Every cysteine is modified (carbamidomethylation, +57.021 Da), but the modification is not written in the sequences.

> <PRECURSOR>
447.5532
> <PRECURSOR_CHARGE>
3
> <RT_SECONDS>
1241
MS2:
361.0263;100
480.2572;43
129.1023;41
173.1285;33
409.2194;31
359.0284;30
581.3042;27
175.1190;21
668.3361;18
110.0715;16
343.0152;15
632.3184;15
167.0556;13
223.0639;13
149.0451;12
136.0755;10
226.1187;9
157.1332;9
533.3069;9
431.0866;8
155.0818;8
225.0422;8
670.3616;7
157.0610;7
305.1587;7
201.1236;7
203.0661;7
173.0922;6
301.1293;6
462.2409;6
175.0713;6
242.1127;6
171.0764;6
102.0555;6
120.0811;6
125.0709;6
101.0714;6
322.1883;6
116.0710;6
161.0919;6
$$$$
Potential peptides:
  SDKPGSTSTASFR: high, 99%
Backbone bonds with an ion: 7 of 12
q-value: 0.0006
Taxon: Homo sapiens
Neutral mass: 1339.638 Da
Specificity: one end was not made by the enzyme
Identified fragments: 480.2572 y4 | 409.2194 y3 | 581.3042 y5 | 175.1190 y1 | 668.3361 y6 | 305.1587 y2-NH3 | 203.0661 b2 | 462.2409 y4-H2O | 175.0713 a2 | 242.1127 internal PGS | 120.0811 F immonium | 322.1883 y2

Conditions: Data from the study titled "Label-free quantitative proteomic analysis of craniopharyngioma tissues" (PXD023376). Biological source: Homo sapiens. Sample details: material: tumor tissue; clinical group: adamantinomatous craniopharyngioma. Protein digestion was performed with trypsin. Precursors were fragmented using HCD; instrument: Q Exactive Plus.